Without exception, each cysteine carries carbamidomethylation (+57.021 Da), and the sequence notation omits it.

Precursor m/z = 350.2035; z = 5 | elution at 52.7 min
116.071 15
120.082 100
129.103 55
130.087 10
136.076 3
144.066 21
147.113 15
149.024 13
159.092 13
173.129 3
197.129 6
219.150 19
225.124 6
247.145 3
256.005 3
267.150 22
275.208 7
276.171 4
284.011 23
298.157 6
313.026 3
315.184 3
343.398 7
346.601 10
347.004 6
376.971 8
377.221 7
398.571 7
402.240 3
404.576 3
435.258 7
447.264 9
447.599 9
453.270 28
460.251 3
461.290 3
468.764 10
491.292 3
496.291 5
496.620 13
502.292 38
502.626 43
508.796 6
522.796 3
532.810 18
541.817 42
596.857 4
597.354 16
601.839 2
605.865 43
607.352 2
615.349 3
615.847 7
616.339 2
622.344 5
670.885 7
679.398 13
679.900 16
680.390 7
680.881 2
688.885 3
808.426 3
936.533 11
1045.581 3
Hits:
#1 (ac)-TVFFKTLRNHWKK, probability 99%
Modified residues: acetylation on the N-terminus | Molecular formula: C84H127N23O18 | Monoisotopic mass: 1745.9729 Da | Precursor error: +4.7 ppm | Explained intensity: 71% | Bond coverage: 9 of 12 | Protein's organism: Homo sapiens | Measured neutral mass: 1745.981 Da
Annotated peaks:
| m/z | ion |
|---|---|
| 116.071 | a1 |
| 120.082 | immonium F |
| 129.103 | y1-H2O |
| 130.087 | y1-NH3 |
| 144.066 | b1 |
| 147.113 | y1 |
| 159.092 | immonium W |
| 219.150 | internal VF-CO |
| 225.124 | b2-H2O |
| 247.145 | internal VF |
| 275.208 | y2 |
| 276.171 | internal FK |
| 315.184 | internal WK |
| 346.601 | prec-H2O^5 |
| 377.221 | internal FKT |
| 453.270 | y10^3 |
| 461.290 | y3 |
| 491.292 | y7^2 |
| 502.292 | y11^3 |
| 502.626 | y11^3 13C |
| 532.810 | y8-H2O^2 |
| 541.817 | y8^2 |
| 596.857 | y9-H2O^2 |
| 597.354 | y9-NH3^2 |
| 605.865 | y9^2 |
| 670.885 | y10-NH3^2 |
| 679.398 | y10^2 |
| 679.900 | y10^2 13C |

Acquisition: Sample species: Homo sapiens. The proteins were cleaved with trypsin. How were the ions fragmented? By HCD.